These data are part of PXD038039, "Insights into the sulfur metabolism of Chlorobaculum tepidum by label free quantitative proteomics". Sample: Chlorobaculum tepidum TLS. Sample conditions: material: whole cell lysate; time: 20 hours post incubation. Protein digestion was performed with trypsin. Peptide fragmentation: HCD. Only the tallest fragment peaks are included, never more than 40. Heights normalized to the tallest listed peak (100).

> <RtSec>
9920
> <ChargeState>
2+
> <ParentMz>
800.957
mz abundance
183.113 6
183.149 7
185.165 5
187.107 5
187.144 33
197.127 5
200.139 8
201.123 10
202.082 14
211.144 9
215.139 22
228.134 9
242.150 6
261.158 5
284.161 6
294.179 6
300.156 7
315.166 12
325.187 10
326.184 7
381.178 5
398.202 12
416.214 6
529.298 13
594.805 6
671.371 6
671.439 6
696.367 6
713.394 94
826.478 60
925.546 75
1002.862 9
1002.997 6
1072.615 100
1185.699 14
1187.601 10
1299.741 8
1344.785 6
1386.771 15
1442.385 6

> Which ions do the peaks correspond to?
713.394 y6 | 826.478 y7 +I | 925.546 y8 +V | 1072.615 y9 +F | 1185.699 y10 +L | 1299.741 y11 +N | 1386.771 y12 +S | 215.139 b2 +TL | 416.214 b4 +SN | 529.298 b5 +L | 696.367 y6-NH3 | 197.127 b2-H2O | 284.161 b3-H2O | 398.202 b4-H2O | 187.144 a2 | 183.113 int(LS-H2O) | 183.149 int(IP-CO) | 200.139 int(NL-CO) | 201.123 int(LS) | 202.082 int(SN) | 211.144 int(IP) | 228.134 int(NL) | 261.158 int(LF) | 315.166 int(LSN) | 325.187 int(PVQ)

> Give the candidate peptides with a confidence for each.
* TLSNLFVIPVQVDR, probability 99%

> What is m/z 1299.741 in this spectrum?
m/z 1299.741: y11, the last 11 residues (NLFVIPVQVDR), charge 1+.

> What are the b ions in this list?
b2, b4 and b5.

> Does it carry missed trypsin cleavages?
The peptide contains none.

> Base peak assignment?
The peak at m/z 1072.615 is the ion y9, which here means the last 9 residues (FVIPVQVDR), charge 1+.